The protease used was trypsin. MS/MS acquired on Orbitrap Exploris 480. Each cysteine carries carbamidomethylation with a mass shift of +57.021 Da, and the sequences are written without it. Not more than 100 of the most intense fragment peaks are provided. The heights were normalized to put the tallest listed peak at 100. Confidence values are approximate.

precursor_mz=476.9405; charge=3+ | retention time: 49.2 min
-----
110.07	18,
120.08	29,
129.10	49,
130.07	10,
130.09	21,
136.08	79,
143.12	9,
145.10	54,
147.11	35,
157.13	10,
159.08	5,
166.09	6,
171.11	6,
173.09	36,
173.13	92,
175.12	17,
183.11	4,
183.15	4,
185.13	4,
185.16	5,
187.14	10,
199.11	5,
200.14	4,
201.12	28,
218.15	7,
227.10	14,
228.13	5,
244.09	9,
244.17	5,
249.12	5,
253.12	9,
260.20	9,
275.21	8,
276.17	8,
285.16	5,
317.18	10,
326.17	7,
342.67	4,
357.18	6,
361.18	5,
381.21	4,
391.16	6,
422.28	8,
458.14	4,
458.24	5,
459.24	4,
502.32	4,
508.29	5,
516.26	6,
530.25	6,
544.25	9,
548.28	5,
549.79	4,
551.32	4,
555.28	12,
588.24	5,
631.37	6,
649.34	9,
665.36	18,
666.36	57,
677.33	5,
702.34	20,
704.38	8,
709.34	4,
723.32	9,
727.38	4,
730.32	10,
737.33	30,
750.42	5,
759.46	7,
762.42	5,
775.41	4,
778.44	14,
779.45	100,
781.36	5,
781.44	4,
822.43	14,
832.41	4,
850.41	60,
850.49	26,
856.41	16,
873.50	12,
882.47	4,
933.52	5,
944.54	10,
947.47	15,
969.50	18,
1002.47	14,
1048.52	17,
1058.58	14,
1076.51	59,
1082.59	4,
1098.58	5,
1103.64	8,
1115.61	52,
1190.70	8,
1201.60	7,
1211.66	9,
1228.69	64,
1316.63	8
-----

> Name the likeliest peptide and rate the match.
{"TVLGNANKEELLK": "very high, 99%"}

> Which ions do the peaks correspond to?
m/z 173.13: a2
m/z 1228.69: y11
m/z 1115.61: y10
m/z 129.10: y1-H2O
m/z 147.11: y1
m/z 201.12: b2
m/z 130.09: y1-NH3
m/z 1058.58: y9
m/z 873.50: y7
m/z 187.14: y3^2+
m/z 944.54: y8
m/z 260.20: y2
m/z 1211.66: y11-NH3
m/z 759.46: y6
m/z 631.37: y5
m/z 1098.58: y10-NH3
m/z 285.16: int(LGN)
m/z 549.79: y10-NH3^2+
m/z 183.11: b2-H2O
m/z 502.32: y4